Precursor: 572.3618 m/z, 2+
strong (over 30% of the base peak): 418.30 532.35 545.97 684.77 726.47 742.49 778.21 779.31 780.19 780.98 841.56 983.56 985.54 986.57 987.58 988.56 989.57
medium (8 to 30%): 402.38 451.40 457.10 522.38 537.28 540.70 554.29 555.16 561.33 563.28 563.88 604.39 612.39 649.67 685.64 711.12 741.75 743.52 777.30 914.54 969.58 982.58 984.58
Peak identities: 402.38: y3, 418.30: b1, 532.35: b2, 563.28: precursor-18^2, 612.39: y5 or b3-17, 726.47: y6, 742.49: b4, 743.52: b4+i, 841.56: b5, 969.58: b6
Candidate sequences:
1. [TMTpro]-LNPLVQR | 0.95
PTMs: a TMTpro tag on the N-terminus | Chemical formula: C45[13C]7H91N13[15N]2O13 | Error: -0.5 ppm | Explained intensity: 23% | Backbone bonds with an ion: 5 of 6 | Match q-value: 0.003 | Protein match: Protein FAM83H (FAM83H, Q6ZRV2) | Organism: Homo sapiens | Measured neutral mass: 1142.709 Da | Order not shown by the fragments: P3-L4

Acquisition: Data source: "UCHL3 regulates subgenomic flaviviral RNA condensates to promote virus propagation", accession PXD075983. Source species: Homo sapiens. Conditions of this sample: strain: HEK293; material: streptavidin pulldown of cell lysate; extract: biotinylated proteins (BASU proximity labelling, streptavidin enrichment); mixed conditions: ZIKV sfRNA-BoxB or control RNA motif, Zika virus or mock infection. Digestion protease: trypsin. Mass spectrometer: Q Exactive HF. Fragmentation method: CID. Low-resolution MS/MS; allow 0.5 m/z on fragment masses.